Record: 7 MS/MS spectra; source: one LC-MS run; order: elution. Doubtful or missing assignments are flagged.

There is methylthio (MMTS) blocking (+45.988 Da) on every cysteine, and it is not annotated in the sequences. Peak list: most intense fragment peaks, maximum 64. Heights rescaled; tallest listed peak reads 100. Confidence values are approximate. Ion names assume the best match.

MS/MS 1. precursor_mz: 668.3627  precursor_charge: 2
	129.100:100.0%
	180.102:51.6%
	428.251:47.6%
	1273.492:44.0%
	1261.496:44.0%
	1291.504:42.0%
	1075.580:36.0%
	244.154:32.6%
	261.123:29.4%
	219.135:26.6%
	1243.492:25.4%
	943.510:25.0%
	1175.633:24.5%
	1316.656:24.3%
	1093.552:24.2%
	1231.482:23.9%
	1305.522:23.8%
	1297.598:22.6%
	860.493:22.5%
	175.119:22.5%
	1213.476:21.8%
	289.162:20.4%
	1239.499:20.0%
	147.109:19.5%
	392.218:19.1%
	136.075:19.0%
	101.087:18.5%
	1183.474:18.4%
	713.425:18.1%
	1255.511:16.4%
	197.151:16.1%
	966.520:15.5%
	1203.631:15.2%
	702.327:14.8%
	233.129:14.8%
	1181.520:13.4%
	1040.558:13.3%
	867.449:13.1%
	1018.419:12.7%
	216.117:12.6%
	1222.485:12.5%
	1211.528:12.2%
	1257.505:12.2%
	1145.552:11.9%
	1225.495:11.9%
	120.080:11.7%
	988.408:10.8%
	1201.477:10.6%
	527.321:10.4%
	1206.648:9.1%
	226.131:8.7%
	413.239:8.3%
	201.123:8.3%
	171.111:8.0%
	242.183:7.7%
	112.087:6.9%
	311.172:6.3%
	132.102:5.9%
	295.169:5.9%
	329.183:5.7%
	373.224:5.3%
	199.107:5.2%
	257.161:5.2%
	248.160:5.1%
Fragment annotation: [(132.102, "y1"), (136.075, "Imm-Y"), (242.183, "b2"), (295.169, "y2"), (392.218, "y3"), (943.510, "b8"), (1040.558, "b9"), (1093.552, "y9"), (1175.633, "a10"), (1203.631, "b10"), (1206.648, "y10")]
Match: KLELSKDEPYL at M+1 0.35

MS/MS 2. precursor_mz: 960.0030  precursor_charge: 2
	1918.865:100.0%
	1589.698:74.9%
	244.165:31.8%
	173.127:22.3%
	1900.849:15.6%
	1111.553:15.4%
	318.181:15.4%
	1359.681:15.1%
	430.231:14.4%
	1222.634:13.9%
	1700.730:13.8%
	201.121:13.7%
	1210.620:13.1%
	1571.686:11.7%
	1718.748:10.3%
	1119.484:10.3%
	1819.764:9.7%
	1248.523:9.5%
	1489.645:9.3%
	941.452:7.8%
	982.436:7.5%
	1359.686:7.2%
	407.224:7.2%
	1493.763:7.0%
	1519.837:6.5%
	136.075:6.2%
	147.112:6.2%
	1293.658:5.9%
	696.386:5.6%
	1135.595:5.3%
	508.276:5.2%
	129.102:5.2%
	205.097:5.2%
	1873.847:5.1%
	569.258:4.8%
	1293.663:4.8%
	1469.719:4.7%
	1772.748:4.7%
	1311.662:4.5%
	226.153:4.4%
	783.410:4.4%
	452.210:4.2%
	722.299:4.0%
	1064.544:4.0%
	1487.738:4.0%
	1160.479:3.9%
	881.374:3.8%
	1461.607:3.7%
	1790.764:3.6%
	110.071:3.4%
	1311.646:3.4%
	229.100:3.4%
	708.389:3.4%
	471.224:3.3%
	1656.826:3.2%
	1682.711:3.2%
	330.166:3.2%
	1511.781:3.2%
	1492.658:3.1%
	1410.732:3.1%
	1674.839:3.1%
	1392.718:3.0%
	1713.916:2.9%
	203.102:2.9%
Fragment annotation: [(110.071, "Imm-H"), (129.102, "y1-H2O"), (136.075, "Imm-Y"), (147.112, "y1"), (205.097, "b2"), (226.153, "y2-H2O"), (244.165, "y2"), (318.181, "b3"), (330.166, "EVT internal"), (407.224, "y3"), (508.276, "y4"), (696.386, "b6"), (708.389, "y6"), (783.410, "b7"), (1064.544, "y9"), (1111.553, "b10"), (1135.595, "y10"), (1210.620, "b11"), (1222.634, "y11"), (1293.658, "b12-H2O"), (1311.662, "b12"), (1359.686, "y12"), (1392.718, "b13-H2O"), (1410.732, "b13"), (1469.719, "y13-H2O"), (1487.738, "y13"), (1493.763, "b14-H2O"), (1511.781, "b14"), (1656.826, "b15-H2O"), (1674.839, "b15"), (1713.916, "y15")]
Match: GFLLQHSAQEVTVTYPK at M+1 0.99

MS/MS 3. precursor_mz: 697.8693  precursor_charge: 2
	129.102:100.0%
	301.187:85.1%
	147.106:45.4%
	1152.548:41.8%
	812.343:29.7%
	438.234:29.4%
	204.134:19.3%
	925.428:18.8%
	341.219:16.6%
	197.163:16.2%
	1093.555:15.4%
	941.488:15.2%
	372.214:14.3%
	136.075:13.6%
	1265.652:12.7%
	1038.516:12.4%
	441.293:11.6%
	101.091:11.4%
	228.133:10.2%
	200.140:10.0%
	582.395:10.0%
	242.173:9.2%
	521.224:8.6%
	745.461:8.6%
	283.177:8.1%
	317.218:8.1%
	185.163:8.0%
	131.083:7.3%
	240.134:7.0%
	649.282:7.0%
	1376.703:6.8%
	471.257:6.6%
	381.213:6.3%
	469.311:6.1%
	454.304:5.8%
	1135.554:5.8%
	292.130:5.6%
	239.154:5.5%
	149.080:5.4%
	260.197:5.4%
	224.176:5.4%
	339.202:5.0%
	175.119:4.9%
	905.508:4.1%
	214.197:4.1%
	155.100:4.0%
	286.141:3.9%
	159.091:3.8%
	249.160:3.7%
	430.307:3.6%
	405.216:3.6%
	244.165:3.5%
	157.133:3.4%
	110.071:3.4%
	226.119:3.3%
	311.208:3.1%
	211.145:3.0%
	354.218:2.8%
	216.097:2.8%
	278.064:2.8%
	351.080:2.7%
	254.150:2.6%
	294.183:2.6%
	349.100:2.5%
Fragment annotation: [(129.102, "y1-H2O"), (136.075, "Imm-Y"), (204.134, "y2"), (224.176, "b2-H2O"), (226.119, "APG internal"), (283.177, "y3-H2O"), (301.187, "y3"), (339.202, "b3-NH3"), (341.219, "INL internal"), (349.100, "QCA internal"), (405.216, "LYQ internal"), (454.304, "INLL internal"), (469.311, "b4"), (521.224, "y5"), (582.395, "b5"), (649.282, "y6"), (745.461, "b6"), (812.343, "y7"), (925.428, "y8"), (1038.516, "y9"), (1093.555, "b9"), (1152.548, "y10"), (1265.652, "y11")]
Match: KINLLYQCAPGK at M+1 0.99

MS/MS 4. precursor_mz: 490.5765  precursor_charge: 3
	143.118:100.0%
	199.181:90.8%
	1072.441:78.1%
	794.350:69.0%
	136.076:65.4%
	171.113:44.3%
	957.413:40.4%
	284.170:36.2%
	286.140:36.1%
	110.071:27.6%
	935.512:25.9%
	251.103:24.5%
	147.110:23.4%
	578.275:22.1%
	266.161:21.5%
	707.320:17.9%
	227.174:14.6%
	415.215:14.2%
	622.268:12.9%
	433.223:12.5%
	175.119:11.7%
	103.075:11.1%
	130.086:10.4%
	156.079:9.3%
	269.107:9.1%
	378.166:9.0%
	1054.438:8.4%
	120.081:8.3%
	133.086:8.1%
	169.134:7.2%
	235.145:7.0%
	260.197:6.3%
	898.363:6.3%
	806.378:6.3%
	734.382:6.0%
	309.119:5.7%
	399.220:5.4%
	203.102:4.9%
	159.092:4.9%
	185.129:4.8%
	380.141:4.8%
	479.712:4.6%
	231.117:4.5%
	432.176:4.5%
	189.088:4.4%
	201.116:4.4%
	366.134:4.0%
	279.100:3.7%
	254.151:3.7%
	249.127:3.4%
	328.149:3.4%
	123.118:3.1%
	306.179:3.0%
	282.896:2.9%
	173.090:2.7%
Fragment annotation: [(110.071, "Imm-H"), (130.086, "y1-NH3"), (136.076, "Imm-Y"), (143.118, "LG-CO internal"), (147.110, "y1"), (171.113, "LG internal"), (199.181, "a2"), (227.174, "b2"), (251.103, "YS internal"), (266.161, "y2-H2O"), (269.107, "MH internal"), (279.100, "DY internal"), (284.170, "y2"), (286.140, "GLD internal"), (399.220, "LGLD internal"), (415.215, "y3"), (578.275, "y4"), (707.320, "y5"), (794.350, "y6"), (957.413, "y7"), (1054.438, "y8-H2O"), (1072.441, "y8")]
Match: LLGLDYSEYMHK at M+1 0.99

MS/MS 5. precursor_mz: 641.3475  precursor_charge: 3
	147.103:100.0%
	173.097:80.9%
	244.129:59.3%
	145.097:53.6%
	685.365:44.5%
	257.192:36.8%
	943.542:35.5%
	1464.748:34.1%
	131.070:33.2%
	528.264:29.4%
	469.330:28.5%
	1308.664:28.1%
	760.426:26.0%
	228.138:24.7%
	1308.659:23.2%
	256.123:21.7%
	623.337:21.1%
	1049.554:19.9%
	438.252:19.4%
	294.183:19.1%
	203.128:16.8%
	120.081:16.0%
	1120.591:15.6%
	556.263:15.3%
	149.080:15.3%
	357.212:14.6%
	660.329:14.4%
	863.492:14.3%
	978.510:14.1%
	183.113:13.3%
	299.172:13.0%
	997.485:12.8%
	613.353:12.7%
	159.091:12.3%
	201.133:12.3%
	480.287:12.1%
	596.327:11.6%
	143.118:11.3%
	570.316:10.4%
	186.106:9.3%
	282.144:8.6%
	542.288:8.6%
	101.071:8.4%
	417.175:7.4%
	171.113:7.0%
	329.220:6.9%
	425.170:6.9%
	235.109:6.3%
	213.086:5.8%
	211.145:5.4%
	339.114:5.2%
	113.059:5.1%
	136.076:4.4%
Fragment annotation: [(120.081, "Imm-F"), (145.097, "a2"), (244.129, "b3"), (294.183, "y2"), (329.220, "a4"), (357.212, "b4"), (480.287, "y4"), (863.492, "y7"), (978.510, "y8"), (1049.554, "y9"), (1120.591, "y10"), (1308.659, "y12"), (1464.748, "y14")]
Match: TAALVGVSTAADHFVSVFK at M+2 0.99

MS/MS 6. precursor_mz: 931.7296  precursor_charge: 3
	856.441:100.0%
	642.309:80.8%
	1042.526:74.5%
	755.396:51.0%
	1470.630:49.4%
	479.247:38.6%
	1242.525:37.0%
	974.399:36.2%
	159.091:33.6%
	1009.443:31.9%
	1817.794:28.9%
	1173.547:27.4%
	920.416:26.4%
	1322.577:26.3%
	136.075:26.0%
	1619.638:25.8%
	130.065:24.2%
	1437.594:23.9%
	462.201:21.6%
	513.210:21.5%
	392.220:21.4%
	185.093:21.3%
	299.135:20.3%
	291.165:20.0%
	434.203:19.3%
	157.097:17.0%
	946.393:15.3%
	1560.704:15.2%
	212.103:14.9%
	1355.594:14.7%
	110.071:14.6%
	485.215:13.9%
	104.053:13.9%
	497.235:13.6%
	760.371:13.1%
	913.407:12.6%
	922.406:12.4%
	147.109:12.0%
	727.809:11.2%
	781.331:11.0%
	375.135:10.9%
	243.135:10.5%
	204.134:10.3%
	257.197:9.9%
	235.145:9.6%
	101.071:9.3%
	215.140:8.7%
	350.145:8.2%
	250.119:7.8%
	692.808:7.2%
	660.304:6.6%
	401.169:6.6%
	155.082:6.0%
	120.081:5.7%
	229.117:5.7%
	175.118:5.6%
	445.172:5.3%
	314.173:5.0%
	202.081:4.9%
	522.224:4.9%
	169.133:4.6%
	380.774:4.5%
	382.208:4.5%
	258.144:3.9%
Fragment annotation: [(104.053, "Imm-M"), (110.071, "Imm-H"), (136.075, "Imm-Y"), (155.082, "PG internal"), (157.097, "a2"), (159.091, "Imm-W"), (185.093, "b2"), (204.134, "y2"), (212.103, "PN internal"), (215.140, "TI internal"), (229.117, "LD internal"), (291.165, "y3"), (299.135, "b3"), (350.145, "PDH internal"), (382.208, "PGNL internal"), (392.220, "y4"), (434.203, "a4"), (445.172, "b4-NH3"), (462.201, "b4"), (479.247, "y5"), (497.235, "PGNLD internal"), (513.210, "YPDH internal"), (642.309, "y6"), (755.396, "y7"), (856.441, "y8"), (974.399, "b8"), (1042.526, "y9"), (1173.547, "y10"), (1242.525, "b11"), (1322.577, "y11"), (1355.594, "b12"), (1437.594, "y12"), (1470.630, "b13"), (1619.638, "b14")]
Match: SPNYPDHYPGNLDCMWTIYSTSGK at M+1 0.99

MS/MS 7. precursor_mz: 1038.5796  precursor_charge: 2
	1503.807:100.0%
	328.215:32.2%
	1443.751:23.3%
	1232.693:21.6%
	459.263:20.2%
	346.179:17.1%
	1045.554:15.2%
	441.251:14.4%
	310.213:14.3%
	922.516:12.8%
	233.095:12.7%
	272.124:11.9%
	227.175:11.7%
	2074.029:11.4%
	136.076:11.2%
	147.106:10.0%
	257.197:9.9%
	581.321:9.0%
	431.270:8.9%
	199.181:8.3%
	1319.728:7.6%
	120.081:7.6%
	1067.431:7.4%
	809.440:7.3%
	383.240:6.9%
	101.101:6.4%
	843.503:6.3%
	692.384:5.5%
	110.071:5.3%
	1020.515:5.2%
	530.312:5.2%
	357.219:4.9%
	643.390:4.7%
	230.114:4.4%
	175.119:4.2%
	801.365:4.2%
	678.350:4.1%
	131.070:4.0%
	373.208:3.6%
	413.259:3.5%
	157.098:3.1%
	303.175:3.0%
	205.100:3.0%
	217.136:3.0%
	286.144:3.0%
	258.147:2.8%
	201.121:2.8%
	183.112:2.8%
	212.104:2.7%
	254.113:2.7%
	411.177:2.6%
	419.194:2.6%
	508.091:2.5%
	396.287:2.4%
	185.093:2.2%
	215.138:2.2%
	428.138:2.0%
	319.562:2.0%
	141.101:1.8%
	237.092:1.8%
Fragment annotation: [(136.076, "Imm-Y"), (157.098, "PS-CO internal"), (185.093, "PS internal"), (199.181, "a2"), (205.100, "TM-CO internal"), (212.104, "PN internal"), (215.138, "IT internal"), (227.175, "b2"), (233.095, "TM internal"), (254.113, "PSS-H2O internal"), (272.124, "PSS internal"), (310.213, "b3-H2O"), (346.179, "ITM internal"), (431.270, "a4"), (441.251, "b4-H2O"), (459.263, "b4"), (581.321, "y5"), (809.440, "y7"), (922.516, "y8"), (1232.693, "y11"), (1319.728, "y12"), (1503.807, "y14")]
Match: IITMLPSSPNVIEVYTGLK at M+1 0.90

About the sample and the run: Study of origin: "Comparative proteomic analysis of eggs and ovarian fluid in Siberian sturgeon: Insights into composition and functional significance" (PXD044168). The biological material was derived from Acipenser baerii. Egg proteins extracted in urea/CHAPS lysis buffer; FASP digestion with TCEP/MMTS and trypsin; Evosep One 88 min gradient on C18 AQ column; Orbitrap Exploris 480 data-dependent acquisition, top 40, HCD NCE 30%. Peptides were generated by digestion with trypsin. Measurements were performed with Orbitrap Exploris 480 as the instrument.